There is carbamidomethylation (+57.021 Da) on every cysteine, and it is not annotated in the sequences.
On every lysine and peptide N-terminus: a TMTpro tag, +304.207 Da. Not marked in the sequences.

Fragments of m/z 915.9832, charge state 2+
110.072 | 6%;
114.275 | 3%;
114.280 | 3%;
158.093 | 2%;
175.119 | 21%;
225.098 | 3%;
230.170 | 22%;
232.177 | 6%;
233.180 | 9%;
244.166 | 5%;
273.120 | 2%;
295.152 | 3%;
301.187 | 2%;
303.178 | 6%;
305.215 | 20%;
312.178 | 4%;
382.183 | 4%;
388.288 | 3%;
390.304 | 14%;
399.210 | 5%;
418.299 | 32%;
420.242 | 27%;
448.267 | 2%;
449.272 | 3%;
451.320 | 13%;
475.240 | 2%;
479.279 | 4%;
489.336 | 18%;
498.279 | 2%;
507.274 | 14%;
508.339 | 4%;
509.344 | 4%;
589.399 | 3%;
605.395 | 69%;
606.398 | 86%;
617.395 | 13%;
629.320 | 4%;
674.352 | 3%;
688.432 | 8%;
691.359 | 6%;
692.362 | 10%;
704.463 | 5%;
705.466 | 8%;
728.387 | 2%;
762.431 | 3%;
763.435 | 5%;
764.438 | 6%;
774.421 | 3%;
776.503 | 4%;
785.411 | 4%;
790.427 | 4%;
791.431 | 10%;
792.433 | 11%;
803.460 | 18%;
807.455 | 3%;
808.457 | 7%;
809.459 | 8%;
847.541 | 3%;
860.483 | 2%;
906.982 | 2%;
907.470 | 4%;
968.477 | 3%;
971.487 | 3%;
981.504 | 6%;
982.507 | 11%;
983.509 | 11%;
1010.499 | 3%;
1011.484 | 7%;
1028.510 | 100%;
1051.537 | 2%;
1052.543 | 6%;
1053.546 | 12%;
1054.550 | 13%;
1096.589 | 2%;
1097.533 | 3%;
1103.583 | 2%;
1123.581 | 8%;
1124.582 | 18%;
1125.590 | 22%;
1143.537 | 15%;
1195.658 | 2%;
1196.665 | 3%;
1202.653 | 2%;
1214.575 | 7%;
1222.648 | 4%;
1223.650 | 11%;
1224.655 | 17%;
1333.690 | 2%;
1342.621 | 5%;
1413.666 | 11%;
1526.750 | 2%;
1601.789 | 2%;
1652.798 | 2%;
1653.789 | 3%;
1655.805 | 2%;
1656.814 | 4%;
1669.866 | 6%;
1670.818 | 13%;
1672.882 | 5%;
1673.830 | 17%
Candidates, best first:
1. LAQAN(+0.98)GWGVMVSHR [secure, 99%]
Mods: deamidation on N5; Formula: C74[13C]7H128N22[15N]2O22S; Theoretical neutral mass: 1829.9531 Da; Precursor error: -0.7 ppm; Explained intensity: 37%; Protein: Alpha-enolase (ENO1, P06733); Position in protein: 359-372; Protein's organism: Homo sapiens; Measured neutral mass: 1829.952 Da; Stretches of unproven order: none
Peak identities:
  110.072 imm(H)
  158.093 y1-NH3
  175.119 y1
  295.152 y2-NH3
  305.215 whole tag
  312.178 y2
  382.183 y3-NH3
  390.304 a1
  399.210 y3
  418.299 b1
  489.336 b2
  498.279 y4
  589.399 a3
  617.395 b3
  629.320 y5
  688.432 b4
  728.387 y6
  785.411 y7
  803.460 b5
  860.483 b6
  906.982 precursor-H2O^2
  907.470 precursor-NH3^2
  971.487 y8
  1010.499 y9-H2O
  1011.484 y9-NH3
  1028.510 y9
  1103.583 b8
  1143.537 y10
  1202.653 b9
  1214.575 y11
  1333.690 b10
  1342.621 y12
  1413.666 y13

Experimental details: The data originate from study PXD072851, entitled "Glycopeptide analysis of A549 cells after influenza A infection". Experimental condition: organism: Homo sapiens; influenza A virus; strain: A549; material: cells; fraction: F14. For digestion, trypsin was used. The technique used to fragment the peptides was HCD.